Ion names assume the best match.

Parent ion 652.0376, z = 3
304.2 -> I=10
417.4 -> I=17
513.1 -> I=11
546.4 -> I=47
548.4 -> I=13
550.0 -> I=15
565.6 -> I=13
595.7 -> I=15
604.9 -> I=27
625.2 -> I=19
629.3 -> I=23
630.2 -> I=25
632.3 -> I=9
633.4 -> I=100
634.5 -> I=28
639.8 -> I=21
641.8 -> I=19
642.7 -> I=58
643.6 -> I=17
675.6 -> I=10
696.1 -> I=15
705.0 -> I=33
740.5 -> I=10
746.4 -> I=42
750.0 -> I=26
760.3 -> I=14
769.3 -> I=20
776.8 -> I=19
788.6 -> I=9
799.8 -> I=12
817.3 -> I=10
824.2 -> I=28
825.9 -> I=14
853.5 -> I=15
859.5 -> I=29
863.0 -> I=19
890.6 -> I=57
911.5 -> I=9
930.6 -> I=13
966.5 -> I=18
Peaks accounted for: [(304.2, "y2"), (417.4, "y3"), (546.4, "y4"), (633.4, "y5"), (746.4, "y6"), (859.5, "y7"), (930.6, "y8"), (565.6, "y10^2"), (513.1, "b10^2"), (548.4, "b11^2"), (604.9, "b12^2"), (705.0, "b14^2"), (825.9, "b16^2"), (890.6, "b17^2"), (696.1, "b14-H2O^2"), (634.5, "y5+i")]
Hits:
#1 INKPASITQAALLSEIER (99%)
PTMs: none; Chemical formula: C85H148N24O28; Calculated mass: 1953.0895 Da; Precursor error: +0.8 ppm; Bond coverage: 9 of 17; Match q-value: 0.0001; Precursor neutral mass: 1953.091 Da; Stretches of unproven order: I1-T8, Q9-A10

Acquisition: The study's record names Bathymodiolus thermophilus and Bathymodiolus azoricus. The sample: material: gill tissue. Proteins were proteolysed with trypsin. Expect fragment mass errors of up to 0.5 m/z.